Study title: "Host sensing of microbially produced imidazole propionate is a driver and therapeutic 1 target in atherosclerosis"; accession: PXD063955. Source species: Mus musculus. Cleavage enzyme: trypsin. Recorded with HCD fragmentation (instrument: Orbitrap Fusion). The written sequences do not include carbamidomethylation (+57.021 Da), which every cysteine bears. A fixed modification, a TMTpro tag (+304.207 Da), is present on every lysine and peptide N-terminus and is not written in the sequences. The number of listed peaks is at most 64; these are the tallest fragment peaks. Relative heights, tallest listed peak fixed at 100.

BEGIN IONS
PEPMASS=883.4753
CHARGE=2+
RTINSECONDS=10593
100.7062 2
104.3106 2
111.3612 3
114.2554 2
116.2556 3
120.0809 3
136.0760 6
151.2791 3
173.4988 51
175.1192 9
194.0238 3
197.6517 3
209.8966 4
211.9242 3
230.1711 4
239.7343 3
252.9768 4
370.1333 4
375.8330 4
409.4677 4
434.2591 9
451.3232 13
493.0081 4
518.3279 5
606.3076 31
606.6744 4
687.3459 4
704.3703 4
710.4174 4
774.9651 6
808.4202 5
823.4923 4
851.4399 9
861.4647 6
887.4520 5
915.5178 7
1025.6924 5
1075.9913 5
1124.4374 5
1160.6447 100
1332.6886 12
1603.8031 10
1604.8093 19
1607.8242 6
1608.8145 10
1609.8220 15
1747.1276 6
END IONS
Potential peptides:
1. EGDPLVFATVGSNR (probable)
Modifications: only the fixed ones
Formula: C71[13C]7H125N19[15N]2O25
Error: +1.7 ppm
Share of listed intensity explained: 44%
Source protein: Polycomb protein EED (Eed, Q921E6)
Species: Mus musculus
Observed mass: 1764.936 Da
Order taken from the database: G2-D3, P4-V6, A8-N13
Fragment ions:
imm(F): 120.0809
y1: 175.1192
b1: 434.2591
b3: 606.3076
y7-NH3: 687.3459
y7: 704.3703
y8: 851.4399
b6: 915.5178
y11: 1160.6447
y13: 1332.6886